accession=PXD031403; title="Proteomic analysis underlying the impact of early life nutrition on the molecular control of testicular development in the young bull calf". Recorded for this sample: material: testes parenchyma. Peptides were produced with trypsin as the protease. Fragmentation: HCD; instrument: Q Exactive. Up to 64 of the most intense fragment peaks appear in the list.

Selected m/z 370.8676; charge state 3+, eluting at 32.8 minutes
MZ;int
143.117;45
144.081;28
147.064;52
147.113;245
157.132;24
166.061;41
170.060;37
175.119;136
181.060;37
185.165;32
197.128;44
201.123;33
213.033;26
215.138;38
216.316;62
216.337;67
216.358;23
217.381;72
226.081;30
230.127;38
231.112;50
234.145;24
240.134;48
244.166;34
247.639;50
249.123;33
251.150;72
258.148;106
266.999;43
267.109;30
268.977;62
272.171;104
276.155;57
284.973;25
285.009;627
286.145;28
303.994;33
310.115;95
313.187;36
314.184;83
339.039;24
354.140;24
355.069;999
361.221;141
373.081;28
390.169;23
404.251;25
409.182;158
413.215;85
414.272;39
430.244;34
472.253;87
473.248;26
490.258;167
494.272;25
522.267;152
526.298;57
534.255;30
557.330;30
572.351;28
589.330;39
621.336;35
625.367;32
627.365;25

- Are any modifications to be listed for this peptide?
  No, none to report.

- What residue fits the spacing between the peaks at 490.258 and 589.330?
  It works out to 99.072, which fits valine (V) (residue mass 99.068).

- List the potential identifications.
  DGHVIVESVR
How sure: confident

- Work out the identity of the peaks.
  - y1, 175.119
- y3, 361.221
- y4, 490.258
- y5, 589.330
- b3, 310.115
- b4, 409.182
- b5, 522.267
- b6, 621.336
- y4-H2O, 472.253
- a5, 494.272

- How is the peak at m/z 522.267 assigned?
  The peak at m/z 522.267 is b5: the first 5 residues (DGHVI), charge 1+.

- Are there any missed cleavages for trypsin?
  None.

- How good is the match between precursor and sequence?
  The calculated m/z comes out at 370.8683, for an error of -1.8 ppm.

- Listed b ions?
  b3, b4, b5 and b6.